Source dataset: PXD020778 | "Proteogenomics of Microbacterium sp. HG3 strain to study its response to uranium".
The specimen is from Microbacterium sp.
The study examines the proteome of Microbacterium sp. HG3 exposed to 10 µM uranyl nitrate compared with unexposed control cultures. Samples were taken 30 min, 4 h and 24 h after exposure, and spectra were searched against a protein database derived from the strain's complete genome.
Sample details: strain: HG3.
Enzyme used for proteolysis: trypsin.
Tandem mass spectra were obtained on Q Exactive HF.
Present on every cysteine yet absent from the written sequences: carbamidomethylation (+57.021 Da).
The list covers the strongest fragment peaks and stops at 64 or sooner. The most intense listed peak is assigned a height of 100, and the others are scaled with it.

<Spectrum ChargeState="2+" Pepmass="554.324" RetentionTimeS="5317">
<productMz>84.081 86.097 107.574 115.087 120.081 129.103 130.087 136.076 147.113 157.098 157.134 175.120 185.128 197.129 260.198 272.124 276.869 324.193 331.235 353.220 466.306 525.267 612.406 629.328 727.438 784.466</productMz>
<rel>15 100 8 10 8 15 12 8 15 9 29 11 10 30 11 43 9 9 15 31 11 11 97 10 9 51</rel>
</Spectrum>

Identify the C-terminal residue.
Residue: lysine (K).

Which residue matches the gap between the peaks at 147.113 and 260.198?
The peaks are 113.085 apart, matching leucine or isoleucine (L/I) with residue mass 113.084.

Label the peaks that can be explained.
mz,ion
84.081,imm K-NH3
86.097,imm L/I
129.103,y(1)-H2O
130.087,y(1)-NH3
147.113,y(1)
157.098,int VG
157.134,int AL-CO
185.128,int AL
197.129,a(2)
260.198,y(2)
272.124,int VGD
324.193,b(3)
331.235,y(3)
353.220,int PALA
466.306,int PALAI
612.406,y(6)
727.438,y(7)
784.466,y(8)

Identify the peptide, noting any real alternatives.
#1 [Gln->pyro-Glu]-QLVGDPALAIK - 0.99

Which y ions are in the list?
y1, y2, y3, y6, y7 and y8.